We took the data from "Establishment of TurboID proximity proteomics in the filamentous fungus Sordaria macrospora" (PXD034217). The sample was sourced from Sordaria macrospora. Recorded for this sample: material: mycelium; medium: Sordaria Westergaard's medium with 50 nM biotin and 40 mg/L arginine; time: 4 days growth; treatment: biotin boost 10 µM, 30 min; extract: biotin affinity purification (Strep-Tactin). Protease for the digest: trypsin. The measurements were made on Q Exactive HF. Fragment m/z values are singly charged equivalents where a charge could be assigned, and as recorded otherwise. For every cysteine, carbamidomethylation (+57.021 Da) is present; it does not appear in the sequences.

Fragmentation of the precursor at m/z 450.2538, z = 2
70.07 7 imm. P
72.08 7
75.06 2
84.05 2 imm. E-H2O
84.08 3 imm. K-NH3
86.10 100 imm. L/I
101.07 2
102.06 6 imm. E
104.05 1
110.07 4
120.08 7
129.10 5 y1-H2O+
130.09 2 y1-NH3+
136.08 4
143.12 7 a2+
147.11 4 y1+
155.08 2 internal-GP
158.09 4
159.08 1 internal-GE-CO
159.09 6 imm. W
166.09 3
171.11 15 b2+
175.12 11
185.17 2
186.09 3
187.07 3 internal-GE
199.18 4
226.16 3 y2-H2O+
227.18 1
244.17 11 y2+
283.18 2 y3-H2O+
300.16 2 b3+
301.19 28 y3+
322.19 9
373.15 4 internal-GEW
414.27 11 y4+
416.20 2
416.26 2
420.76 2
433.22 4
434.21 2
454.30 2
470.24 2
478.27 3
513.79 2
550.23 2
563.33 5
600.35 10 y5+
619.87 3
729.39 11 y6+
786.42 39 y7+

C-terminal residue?
That is lysine (K).

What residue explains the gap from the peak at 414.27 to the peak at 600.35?
For a gap of 186.08, the match is tryptophan (W), with residue mass 186.08.

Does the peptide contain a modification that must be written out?
No, nothing to report.

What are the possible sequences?
LGEWLGPK
Probability: 99%